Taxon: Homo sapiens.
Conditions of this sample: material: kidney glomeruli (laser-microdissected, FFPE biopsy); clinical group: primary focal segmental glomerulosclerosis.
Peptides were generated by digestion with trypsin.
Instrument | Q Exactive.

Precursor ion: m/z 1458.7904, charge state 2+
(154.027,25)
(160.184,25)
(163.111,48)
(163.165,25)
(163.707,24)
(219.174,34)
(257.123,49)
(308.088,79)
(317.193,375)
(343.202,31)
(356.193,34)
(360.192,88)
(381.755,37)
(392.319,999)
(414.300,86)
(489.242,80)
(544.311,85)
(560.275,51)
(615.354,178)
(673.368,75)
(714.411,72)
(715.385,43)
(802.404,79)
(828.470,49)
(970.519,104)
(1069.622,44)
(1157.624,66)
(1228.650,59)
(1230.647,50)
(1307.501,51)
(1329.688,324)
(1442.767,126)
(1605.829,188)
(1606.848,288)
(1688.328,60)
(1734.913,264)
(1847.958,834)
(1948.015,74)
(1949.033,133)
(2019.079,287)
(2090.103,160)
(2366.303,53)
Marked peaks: y3 (317.193); y5 (489.242); y6 (560.275); y7 (673.368); y8 (802.404); y11 (1157.624); y12 (1228.650); y13 (1329.688); y14 (1442.767); y15 (1605.829); y16 (1734.913); y17 (1847.958); b5 (356.193); b8 (715.385); b9 (828.470); b11 (970.519); b12 (1069.622); internal GAGA (257.123); internal PVY (360.192); internal PVYLA (544.311); internal PVYLAA (615.354)
Candidate sequences:
- VGAGAPVYLAAVLEYLTAEILELAGN(deam)AAR 0.98
Mods: deamidation on N26 | Formula: C133H214N32O41 | Explained intensity: 55% | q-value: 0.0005 | Neutral mass: 2915.566 Da | Order not shown by the fragments: V1-A5, P6-Y8, E19-L21, G25-N26, A27-R29